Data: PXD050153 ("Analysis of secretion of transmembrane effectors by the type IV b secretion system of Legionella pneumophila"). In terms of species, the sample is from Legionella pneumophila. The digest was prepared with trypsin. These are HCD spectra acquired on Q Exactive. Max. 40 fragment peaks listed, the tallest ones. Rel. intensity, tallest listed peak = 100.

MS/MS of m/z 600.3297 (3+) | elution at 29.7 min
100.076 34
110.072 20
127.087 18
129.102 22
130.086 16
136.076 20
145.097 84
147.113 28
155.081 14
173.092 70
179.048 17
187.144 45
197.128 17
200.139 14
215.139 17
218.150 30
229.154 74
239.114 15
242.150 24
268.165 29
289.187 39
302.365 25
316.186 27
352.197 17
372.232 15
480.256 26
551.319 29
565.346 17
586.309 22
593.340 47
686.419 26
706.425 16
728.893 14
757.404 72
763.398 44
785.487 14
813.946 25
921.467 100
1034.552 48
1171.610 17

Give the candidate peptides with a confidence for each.
ATIGALTHIGTPDYVAAK (prob. 0.99)

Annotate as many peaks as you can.
y1 = 147.113, y2 = 218.150, y3 = 289.187, y3²⁺ = 145.097, y5 = 551.319, y7 = 763.398, y9 = 921.467, y10 = 1034.552, y11 = 1171.610, y11²⁺ = 586.309, y14²⁺ = 728.893, y15²⁺ = 757.404, y16²⁺ = 813.946, b2 = 173.092, y1-H2O = 129.102, y1-NH3 = 130.086, y2-H2O = 200.139, b2-H2O = 155.081, b3-H2O = 268.165, int. TI-CO = 187.144, int. TI-H2O = 197.128, int. TI = 215.139, int. TH = 239.114, int. IGA = 242.150, int. LTH = 352.197, imm H = 110.072, imm Y = 136.076

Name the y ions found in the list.
y1, y2, y3, y5, y7, y9, y10, y11, y14, y15 and y16.

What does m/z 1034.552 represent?
m/z 1034.552, ion y10, the last 10 residues (IGTPDYVAAK), charge 1+.

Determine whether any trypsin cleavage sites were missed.
No missed sites.